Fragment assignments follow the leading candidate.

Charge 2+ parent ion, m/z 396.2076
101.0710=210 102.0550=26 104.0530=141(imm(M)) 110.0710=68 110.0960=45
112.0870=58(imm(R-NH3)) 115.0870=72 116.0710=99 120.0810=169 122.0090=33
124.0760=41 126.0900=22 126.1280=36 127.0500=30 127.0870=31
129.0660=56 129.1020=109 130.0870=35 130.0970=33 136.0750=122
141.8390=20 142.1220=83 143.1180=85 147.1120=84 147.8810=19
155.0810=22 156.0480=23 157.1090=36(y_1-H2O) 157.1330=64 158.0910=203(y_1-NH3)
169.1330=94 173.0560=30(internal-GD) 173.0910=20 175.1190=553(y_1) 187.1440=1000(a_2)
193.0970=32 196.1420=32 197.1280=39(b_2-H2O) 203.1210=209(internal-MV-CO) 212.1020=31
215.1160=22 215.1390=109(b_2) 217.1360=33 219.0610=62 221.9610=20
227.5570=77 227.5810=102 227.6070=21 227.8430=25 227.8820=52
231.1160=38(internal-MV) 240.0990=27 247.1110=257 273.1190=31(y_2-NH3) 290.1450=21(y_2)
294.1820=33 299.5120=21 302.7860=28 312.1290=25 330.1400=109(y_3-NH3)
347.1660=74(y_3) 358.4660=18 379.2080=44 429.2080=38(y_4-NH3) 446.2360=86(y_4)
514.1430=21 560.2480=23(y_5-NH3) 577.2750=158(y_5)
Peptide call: TLMVGDR (firm)
Precursor mass error: -0.1 ppm
Cleavages seen: 5 of 6

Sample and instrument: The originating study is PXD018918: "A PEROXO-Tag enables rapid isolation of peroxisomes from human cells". The biological material was derived from Homo sapiens. Sample details: strain: HEK293T; material: whole-cell lysate; extract: none (whole-cell digest); pool: Control-PEROXO and HA-PEROXO cells combined, high pH fractionated. Cleaved with trypsin. Instrument used: Q Exactive HF-X.